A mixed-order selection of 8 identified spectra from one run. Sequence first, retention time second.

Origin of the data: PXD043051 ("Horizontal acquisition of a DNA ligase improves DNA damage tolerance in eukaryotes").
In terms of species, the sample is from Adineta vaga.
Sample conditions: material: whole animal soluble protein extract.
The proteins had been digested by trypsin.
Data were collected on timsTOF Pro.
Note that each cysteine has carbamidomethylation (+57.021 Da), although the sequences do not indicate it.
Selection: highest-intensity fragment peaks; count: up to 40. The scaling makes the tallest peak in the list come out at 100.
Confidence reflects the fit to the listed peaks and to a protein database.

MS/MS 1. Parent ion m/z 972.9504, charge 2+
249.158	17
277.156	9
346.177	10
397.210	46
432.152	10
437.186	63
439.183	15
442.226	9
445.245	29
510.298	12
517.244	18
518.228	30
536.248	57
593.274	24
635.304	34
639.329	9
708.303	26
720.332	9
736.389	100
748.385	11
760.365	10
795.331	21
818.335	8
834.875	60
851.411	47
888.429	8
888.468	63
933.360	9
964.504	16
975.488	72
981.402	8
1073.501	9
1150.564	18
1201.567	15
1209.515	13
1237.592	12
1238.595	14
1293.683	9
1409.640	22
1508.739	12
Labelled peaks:
a2	249.158
b2	277.156
y3	397.210
internal CVGD	432.152
b3	437.186
y4	510.298
b4	536.248
b5	593.274
y5	639.329
b6	708.303
y6	736.389
b7	795.331
y15^2+	834.875
y7	851.411
y8	964.504
b9	981.402
y10	1150.564
b11	1209.515
y11	1237.592
y11 isotope	1238.595
y13	1409.640
y14	1508.739
Candidate sequences: {"YICVGDSGELDPEIYSK": "99%"}
RT: 63.1 min

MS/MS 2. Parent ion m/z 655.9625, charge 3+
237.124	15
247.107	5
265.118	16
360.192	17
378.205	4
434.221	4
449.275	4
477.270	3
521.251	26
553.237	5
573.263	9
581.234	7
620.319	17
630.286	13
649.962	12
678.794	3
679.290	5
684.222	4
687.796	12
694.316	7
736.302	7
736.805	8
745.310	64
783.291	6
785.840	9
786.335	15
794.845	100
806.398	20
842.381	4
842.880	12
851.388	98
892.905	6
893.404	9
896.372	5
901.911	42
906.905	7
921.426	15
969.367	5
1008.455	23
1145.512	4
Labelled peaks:
a2	237.124
b2-18	247.107
b2	265.118
b3-18	360.192
b3	378.205
y3	434.221
a4	449.275
b4	477.270
y4	521.251
y9^2+	573.263
y5	620.319
y10^2+	630.286
parent-18^3+	649.962
y11-18^2+	678.794
y11-17^2+	679.290
y11^2+	687.796
y12-18^2+	736.302
y12-17^2+	736.805
y12^2+	745.310
y13-18^2+	785.840
y13-17^2+	786.335
y13^2+	794.845
y6	806.398
y14-18^2+	842.381
y14-17^2+	842.880
y14^2+	851.388
y15-18^2+	892.905
y15-17^2+	893.404
y15^2+	901.911
y7	921.426
y8	1008.455
y9	1145.512
Candidate sequences: {"YTIVDDNHSDWVSCVR": "99%"}
RT: 51.7 min

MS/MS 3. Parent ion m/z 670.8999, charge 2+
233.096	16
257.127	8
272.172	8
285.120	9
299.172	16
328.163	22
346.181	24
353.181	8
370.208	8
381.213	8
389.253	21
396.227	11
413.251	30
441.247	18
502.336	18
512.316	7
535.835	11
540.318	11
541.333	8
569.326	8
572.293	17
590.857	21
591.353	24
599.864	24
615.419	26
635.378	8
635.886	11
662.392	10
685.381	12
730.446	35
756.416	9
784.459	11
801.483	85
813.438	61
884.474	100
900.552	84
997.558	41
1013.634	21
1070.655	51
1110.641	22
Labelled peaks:
internal AQG	257.127
internal QGL	299.172
b4	328.163
internal AQGL	370.208
y3	389.253
a5	413.251
b5	441.247
y4	502.336
a6	512.316
y10^2+	535.835
b6	540.318
y11-18^2+	590.857
y11-17^2+	591.353
y11^2+	599.864
y5	615.419
y12^2+	635.378
parent-17^2+	662.392
y6	730.446
y7-17	784.459
y7	801.483
y8	900.552
y9	1013.634
y10	1070.655
Candidate sequences: {"AAQGLVADLLNKK": "99%"}
Probably co-isolated: TMLIAGAIHYPR, 2+, precursor 671.87. Ions: b2 233.096, y2 272.172, b3 346.181, y4 572.293, y5 685.381, y6 756.416, y7 813.438, y8 884.474, y9 997.558, y10 1110.641
RT: 48.4 min

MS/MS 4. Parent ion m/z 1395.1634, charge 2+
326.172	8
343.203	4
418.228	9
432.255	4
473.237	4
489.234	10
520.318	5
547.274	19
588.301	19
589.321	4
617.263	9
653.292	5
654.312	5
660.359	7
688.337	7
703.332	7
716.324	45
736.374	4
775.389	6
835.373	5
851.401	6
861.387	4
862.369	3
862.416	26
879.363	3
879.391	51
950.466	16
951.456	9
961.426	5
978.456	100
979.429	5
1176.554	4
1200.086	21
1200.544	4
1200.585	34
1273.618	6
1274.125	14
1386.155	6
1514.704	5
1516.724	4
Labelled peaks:
internal PEV	326.172
y4	418.228
internal FPEV	473.237
internal PEVY	489.234
y5	547.274
internal PEVYV	588.301
b5	617.263
y6	660.359
b6	716.324
y7	775.389
b7-18	861.387
b7-17	862.369
y8	862.416
b7	879.391
a8	950.466
b8-17	961.426
b8	978.456
b10	1176.554
y21^2+	1200.086
y21^2+ isotope	1200.585
y22^2+	1273.618
y22^2+ isotope	1274.125
parent-18^2+	1386.155
y13	1514.704
Candidate sequences: {"DQFPEVYVPTVFENYVSDIEVDGK": "99%"}
RT: 97.5 min

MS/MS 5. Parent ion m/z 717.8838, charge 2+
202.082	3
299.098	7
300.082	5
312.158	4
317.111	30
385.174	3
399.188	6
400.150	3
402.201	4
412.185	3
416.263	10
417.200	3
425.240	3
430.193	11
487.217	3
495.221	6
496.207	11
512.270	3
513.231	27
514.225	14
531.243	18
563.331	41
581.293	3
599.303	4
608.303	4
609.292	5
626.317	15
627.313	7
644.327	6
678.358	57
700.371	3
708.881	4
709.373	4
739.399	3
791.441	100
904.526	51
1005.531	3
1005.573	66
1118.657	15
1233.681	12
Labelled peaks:
b2	202.082
b3-18	299.098
b3-17	300.082
b3	317.111
a4	402.201
b4-18	412.185
y4	416.263
internal SDLT	417.200
b4	430.193
b5-18	513.231
b5	531.243
y5	563.331
b6-18	626.317
b6	644.327
y6	678.358
parent-18^2+	708.881
parent-17^2+	709.373
b7-18	739.399
y7	791.441
y8	904.526
y9	1005.573
y10	1118.657
y11	1233.681
Candidate sequences: {"NSDLTILDFGLAR": "99%"}
RT: 82.2 min

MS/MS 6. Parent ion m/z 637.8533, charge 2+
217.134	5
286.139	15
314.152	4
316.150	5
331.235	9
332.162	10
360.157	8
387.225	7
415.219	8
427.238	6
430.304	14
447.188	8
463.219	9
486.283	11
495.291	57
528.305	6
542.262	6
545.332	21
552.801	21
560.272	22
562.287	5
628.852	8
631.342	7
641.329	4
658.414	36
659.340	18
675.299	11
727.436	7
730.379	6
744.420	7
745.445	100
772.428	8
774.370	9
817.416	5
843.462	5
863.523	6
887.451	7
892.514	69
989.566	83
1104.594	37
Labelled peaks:
b3	286.139
internal PFS-18	314.152
internal SLD	316.150
y3	331.235
internal PFS	332.162
internal DPF	360.157
internal SLDV	415.219
y4	430.304
internal DPFS	447.188
internal FSLD	463.219
y9-18^2+	486.283
y9^2+	495.291
y5-17	528.305
y5	545.332
y10^2+	552.801
internal PFSLD	560.272
parent-18^2+	628.852
y6	658.414
internal PFSLDV	659.340
y7-18	727.436
b7	730.379
y7	745.445
y8	892.514
y9	989.566
y10	1104.594
Candidate sequences: {"GIDPFSLDVLAK": "99%"}
RT: 81.5 min

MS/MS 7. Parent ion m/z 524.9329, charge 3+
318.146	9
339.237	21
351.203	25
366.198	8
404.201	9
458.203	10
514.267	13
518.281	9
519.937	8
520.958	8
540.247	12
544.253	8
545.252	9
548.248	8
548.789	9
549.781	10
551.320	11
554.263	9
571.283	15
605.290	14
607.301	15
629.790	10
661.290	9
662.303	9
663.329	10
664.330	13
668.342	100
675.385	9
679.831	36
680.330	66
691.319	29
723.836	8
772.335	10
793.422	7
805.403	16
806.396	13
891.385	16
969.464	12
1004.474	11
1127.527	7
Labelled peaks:
internal PGY	318.146
y3	351.203
y4	514.267
internal DKYH	544.253
y9^2+	548.789
y5-17	554.263
y5	571.283
y6	668.342
y11^2+	679.831
y7	805.403
Candidate sequences: {"TLFDKYHPGYFGK": "99%"}
RT: 44.6 min

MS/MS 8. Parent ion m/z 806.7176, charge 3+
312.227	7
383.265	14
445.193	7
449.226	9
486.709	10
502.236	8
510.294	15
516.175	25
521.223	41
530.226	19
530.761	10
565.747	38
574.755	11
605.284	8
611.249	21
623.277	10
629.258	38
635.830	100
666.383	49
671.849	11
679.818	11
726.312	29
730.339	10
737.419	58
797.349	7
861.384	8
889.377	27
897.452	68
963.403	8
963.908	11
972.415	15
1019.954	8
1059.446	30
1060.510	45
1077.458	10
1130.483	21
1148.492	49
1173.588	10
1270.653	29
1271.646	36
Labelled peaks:
y8^2+	449.226
y4	510.294
internal PDGMD	516.175
y9^2+	530.761
b6-18	611.249
b6	629.258
y11^2+	635.830
y6	666.383
b7	726.312
y7	737.419
a8	861.384
b8	889.377
y8	897.452
b9-18	972.415
b10-18	1059.446
y9	1060.510
b10	1077.458
b11-18	1130.483
b11	1148.492
y10	1173.588
y11	1270.653
y11 isotope	1271.646
Candidate sequences: {"LPDGMDPYTSAPLYCAGVTVYK": "95%"}
RT: 76.9 min